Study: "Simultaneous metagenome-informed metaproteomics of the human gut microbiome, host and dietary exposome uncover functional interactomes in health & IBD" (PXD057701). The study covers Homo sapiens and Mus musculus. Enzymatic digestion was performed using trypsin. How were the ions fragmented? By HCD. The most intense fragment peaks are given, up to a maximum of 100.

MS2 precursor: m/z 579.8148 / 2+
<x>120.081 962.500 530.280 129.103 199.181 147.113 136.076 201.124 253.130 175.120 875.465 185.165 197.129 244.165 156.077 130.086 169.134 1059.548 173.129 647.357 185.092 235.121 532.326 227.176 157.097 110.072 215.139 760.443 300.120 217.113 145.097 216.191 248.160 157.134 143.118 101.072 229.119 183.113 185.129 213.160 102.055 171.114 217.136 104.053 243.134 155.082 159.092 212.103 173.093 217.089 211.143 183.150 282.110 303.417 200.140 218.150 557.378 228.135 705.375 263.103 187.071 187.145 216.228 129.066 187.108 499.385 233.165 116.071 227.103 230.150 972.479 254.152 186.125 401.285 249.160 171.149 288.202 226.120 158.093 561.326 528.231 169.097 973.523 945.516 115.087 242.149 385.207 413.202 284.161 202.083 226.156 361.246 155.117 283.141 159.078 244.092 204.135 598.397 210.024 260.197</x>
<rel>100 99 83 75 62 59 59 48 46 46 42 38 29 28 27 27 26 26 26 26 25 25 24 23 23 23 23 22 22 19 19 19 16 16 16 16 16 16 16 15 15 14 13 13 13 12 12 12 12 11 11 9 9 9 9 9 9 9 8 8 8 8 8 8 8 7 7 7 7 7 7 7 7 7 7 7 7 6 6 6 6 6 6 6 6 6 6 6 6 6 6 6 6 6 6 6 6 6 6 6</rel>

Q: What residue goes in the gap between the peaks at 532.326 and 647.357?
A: The two peaks differ by 115.031; this matches aspartate (D), residue mass 115.027.

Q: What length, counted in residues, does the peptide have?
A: 10 residues in total.

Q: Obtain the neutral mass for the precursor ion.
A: The expression (m/z − 1.00728) × 2 evaluates to 1157.615 Da.

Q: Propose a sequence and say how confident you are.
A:
  VPSDLDMLLR | 99%

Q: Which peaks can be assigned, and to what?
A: 175.12 is y1, 288.20 is y2, 401.29 is y3, 532.33 is y4, 647.36 is y5, 760.44 is y6, 875.47 is y7, 962.50 is y8, 1059.55 is y9, 530.28 is y9^2, 197.13 is b2, 284.16 is b3, 158.09 is y1-NH3, 169.13 is a2, 282.11 is int PSD-H2O, 300.12 is int PSD, 413.20 is int PSDL, 528.23 is int PSDLD, 104.05 is M immonium

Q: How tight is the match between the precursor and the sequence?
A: The calculated value is m/z 579.8130, and the resulting error is +3.1 ppm.

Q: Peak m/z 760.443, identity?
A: The ion y6 accounts for m/z 760.443: the last 6 residues (LDMLLR), charge 1+.

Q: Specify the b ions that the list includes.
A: b2 and b3.

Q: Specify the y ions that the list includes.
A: y1, y2, y3, y4, y5, y6, y7, y8 and y9.